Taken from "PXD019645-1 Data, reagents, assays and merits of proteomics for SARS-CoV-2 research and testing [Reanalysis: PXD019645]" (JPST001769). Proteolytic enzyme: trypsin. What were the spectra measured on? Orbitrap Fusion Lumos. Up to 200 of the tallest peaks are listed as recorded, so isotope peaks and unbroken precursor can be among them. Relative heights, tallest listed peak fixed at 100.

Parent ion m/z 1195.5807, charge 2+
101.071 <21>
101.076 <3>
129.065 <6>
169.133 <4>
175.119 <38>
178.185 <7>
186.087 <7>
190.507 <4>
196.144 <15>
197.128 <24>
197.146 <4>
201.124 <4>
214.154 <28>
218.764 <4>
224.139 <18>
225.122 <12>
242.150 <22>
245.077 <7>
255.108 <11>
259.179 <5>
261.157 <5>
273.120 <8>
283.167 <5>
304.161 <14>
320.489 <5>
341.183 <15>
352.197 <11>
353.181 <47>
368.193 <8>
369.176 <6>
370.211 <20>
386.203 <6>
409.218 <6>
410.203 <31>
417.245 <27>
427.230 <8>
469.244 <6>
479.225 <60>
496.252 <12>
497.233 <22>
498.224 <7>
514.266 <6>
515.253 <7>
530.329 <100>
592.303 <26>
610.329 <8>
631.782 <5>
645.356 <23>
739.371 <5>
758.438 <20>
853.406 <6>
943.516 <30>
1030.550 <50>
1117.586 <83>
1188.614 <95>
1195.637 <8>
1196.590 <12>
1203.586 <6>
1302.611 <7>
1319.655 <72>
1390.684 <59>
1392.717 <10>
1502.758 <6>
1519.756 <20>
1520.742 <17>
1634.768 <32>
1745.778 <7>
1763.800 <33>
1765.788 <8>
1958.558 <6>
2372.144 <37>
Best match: QLQGSIEDEAMASSGQIDLLER
Confidence: 0.99
Calculated mass: 2389.1431 Da; Mass error: +1.6 ppm; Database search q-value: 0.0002; Precursor neutral mass: 2389.147 Da
Peak annotations: y1+ = 175.119, y2+ = 304.161, y3+ = 417.245, y4+ = 530.329, y5+ = 645.356, y6+ = 758.438, y8+ = 943.516, y9+ = 1030.550, y10+ = 1117.586, y11+ = 1188.614, y12+ = 1319.655, y13+ = 1390.684, y14+ = 1519.756, y15+ = 1634.768, y16+ = 1763.800, b2+ = 242.150, b3+ = 370.211, b4+ = 427.230, b5+ = 514.266, b17+ = 1745.778, b2-H2O+ = 224.139, b2-NH3+ = 225.122, b3-H2O+ = 352.197, b3-NH3+ = 353.181, b4-H2O+ = 409.218, b4-NH3+ = 410.203, b5-H2O+ = 496.252, b5-NH3+ = 497.233, b6-NH3+ = 610.329, b7-NH3+ = 739.371, b8-H2O+ = 853.406, a1+ = 101.071, a2+ = 214.154, int QG = 186.087, int SI = 201.124, int ED = 245.077, int QGS-H2O = 255.108, int QGS = 273.120, int LQGS = 386.203